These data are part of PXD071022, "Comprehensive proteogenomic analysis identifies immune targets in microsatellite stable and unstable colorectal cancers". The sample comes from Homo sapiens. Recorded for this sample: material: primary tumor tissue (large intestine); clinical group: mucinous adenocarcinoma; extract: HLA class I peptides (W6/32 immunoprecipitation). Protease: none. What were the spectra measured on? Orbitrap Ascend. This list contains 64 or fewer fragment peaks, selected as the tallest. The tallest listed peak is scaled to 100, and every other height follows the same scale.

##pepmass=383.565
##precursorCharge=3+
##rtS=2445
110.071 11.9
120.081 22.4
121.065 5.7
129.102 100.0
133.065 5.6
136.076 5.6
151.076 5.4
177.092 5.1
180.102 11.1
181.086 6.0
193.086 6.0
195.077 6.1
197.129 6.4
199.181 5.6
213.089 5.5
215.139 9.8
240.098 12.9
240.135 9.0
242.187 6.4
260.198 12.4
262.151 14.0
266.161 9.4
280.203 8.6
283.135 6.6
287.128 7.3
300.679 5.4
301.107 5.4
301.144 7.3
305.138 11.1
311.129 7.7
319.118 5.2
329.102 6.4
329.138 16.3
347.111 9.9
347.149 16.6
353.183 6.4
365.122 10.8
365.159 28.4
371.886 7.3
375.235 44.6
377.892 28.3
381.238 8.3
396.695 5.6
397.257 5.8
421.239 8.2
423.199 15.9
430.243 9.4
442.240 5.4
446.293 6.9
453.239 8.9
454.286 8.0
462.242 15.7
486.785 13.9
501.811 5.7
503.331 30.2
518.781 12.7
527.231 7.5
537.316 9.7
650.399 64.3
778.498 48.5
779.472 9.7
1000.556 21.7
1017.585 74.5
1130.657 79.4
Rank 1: QEIKFKSRI
ID confidence: 0.99
Theoretical neutral mass: 1147.6713 Da
Matched intensity: 38%
Backbone bonds with an ion: 6 of 8
From protein: Protein associated with UVRAG as autophagy enhancer (RUBCNL, Q9H714)
Protein positions: 392-400
Precursor neutral mass: 1147.673 Da
Peak assignments: imm. F at 120.081 | b2-H2O at 240.098 | b3-H2O at 353.183 | y3 at 375.235 | parent-NH3+++ at 377.892 | y6-NH3++ at 381.238 | y7++ at 446.293 | y8-H2O++ at 501.811 | y4 at 503.331 | y5 at 650.399 | y6 at 778.498 | b8-NH3 at 1000.556 | b8 at 1017.585